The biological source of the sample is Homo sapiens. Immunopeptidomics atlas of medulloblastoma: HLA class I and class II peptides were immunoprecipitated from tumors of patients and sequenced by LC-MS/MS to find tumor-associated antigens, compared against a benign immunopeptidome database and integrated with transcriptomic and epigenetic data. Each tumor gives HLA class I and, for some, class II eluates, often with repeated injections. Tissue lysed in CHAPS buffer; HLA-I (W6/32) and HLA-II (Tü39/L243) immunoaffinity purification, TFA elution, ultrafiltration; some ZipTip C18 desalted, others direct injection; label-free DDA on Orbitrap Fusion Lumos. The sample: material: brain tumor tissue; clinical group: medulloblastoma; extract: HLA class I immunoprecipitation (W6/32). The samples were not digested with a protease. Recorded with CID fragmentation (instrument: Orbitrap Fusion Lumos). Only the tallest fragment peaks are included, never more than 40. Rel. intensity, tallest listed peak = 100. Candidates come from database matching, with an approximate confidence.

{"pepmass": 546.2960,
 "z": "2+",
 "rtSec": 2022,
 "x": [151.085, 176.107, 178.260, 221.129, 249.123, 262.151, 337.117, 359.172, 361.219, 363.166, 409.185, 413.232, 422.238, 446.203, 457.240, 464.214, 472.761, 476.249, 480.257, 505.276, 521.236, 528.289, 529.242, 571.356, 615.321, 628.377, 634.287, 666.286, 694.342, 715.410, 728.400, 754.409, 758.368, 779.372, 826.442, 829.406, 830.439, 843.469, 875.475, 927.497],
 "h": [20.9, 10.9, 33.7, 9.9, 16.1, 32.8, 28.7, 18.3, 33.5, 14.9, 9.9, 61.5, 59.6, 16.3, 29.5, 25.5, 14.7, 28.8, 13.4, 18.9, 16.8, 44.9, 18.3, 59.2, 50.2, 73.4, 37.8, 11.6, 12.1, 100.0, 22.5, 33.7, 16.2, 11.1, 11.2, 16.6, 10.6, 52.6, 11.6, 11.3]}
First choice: FTQSGPIVSR - 99%
PTMs: none
Elemental formula: C48H78N14O15
Explained intensity: 56%
Cleavages seen: 7 of 9
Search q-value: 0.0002
Source protein: Polypeptide N-acetylgalactosaminyltransferase 9 (GALNT9, Q9HCQ5)
Position in protein: 553-562
Neutral mass: 1090.577 Da
Fragment matches:
y2 +SR: 262.151
y3 +V: 361.219
y5 +PI: 571.356
y6 +G: 628.377
y7 +S: 715.410
y8 +Q: 843.469
y8++: 422.238
y9++ +T: 472.761
b2 +FT: 249.123
b4 +QS: 464.214
b5 +G: 521.236
b8 +PIV: 830.439
y8-NH3: 826.442
y8-H2O++: 413.232
y9-NH3: 927.497
b3-H2O: 359.172
b4-H2O: 446.203
a2: 221.129
Probably mixed in: NTFISPQQR (2+, m/z 545.79): b3 363.166, b4 476.249, y4 528.289, y5 615.321, y6 728.400, y7 875.475